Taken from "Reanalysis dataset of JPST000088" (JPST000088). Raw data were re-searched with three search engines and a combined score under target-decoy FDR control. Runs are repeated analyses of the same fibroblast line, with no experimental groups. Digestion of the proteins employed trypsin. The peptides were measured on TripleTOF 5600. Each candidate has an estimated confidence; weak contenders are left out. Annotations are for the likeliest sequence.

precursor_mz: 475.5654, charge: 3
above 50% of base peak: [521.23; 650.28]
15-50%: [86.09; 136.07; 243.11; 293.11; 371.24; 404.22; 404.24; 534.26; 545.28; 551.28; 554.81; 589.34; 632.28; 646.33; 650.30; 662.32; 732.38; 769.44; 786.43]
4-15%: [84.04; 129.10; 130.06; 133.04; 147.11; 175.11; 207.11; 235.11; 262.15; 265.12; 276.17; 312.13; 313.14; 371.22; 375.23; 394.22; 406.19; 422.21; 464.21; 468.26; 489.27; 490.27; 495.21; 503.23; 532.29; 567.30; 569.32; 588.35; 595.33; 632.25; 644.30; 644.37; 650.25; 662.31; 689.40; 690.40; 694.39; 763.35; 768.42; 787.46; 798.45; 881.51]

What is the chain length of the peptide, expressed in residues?
12 residues long.

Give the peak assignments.
265.12 [a2], 293.11 [b2], 406.19 [b3], 464.21 [y4], 503.23 [y5-H2O], 521.23 [y5], 534.26 [b4], 632.25 [y6-H2O], 644.30 [b5-H2O], 650.28 [y6], 662.31 [b5], 763.35 [y7]

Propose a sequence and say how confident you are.
YELQQLEGSSDR
Certainty: 0.99
Competing matches: none

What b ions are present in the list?
b2, b3, b4 and b5.

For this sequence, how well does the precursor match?
The m/z should be 475.5599 in theory, so the error is +11.5 ppm.

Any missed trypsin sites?
None.